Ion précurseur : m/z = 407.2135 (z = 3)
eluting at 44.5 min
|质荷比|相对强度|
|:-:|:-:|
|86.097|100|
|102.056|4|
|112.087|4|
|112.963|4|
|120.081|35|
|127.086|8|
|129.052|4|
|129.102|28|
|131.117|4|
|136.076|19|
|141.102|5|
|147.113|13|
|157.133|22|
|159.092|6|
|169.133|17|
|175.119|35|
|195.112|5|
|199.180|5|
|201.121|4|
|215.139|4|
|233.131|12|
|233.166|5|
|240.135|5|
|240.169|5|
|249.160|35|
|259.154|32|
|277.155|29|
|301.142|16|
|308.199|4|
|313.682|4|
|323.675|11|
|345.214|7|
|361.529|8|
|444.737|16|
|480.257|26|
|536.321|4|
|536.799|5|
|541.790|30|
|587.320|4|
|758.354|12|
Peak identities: L/I immonium at 86.097, y1 at 175.119, y3 2+ at 259.154, y7 2+ at 480.257, y6 2+ at 444.737, y5-NH3 at 758.354, a2 at 233.131, y4 2+ at 323.675, W immonium at 159.092, y8 2+ at 536.799, R-NH3 immonium at 112.087, E immonium at 102.056
Hits:
1) M(ox)LAIEEWRR, almost certain, 99%
Modified residues: oxidation on M1; Molecular formula: C53H86N16O15S; Monoisotopic mass: 1218.6179 Da; Mass error: +0.6 ppm; Bond coverage: 6 of 8; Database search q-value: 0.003

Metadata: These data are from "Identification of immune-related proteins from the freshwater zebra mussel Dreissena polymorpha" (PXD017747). Organism: Dreissena polymorpha. Proteolysis was carried out with trypsin. Tandem mass spectra were obtained on Q Exactive HF.